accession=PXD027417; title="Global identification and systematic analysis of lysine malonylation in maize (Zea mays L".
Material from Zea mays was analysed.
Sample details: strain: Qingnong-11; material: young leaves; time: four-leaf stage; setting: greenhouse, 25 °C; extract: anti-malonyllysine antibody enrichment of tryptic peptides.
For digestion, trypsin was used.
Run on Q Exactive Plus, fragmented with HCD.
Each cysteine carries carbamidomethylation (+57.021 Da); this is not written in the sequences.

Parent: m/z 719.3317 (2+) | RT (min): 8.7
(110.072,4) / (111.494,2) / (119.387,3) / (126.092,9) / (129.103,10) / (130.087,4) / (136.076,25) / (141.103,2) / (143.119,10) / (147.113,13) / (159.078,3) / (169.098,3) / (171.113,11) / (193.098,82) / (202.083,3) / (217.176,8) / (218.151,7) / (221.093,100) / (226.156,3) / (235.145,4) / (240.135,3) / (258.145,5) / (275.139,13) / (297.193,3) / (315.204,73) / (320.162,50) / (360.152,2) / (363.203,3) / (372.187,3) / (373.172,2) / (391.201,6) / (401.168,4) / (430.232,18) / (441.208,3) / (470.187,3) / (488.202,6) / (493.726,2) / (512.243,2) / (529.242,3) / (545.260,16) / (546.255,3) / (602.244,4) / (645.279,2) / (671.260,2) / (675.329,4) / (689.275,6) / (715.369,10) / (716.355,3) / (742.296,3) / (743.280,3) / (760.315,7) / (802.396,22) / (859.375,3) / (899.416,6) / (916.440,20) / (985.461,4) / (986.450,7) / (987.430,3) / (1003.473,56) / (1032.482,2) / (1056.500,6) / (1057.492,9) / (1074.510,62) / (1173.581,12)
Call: GYVASNSK(+86.00)DDPAK - confident
Monoisotopic mass: 1436.6420 Da | Precursor error: +4.8 ppm | Intensity explained: 59% | Residues the ladder does not order: G1-Y2, S5-K8
Fragment annotation: 129.103 is y1-H2O+, 130.087 is y1-NH3+, 136.076 is immonium Y, 141.103 is int. PA-CO, 143.119 is int. VA-CO, 147.113 is y1+, 159.078 is int. AS, 169.098 is int. PA, 171.113 is int. VA, 193.098 is a2+, 202.083 is int. SN, 218.151 is y2+, 221.093 is b2+, 240.135 is int. VAS-H2O, 258.145 is int. VAS, 297.193 is y3-H2O+, 315.204 is y3+, 320.162 is b3+, 360.152 is int. ASNS, 363.203 is a4+, 372.187 is int. VASN, 391.201 is b4+, 430.232 is y4+, 545.260 is y5+, 546.255 is y5+ M+1, 602.244 is b11-NH3++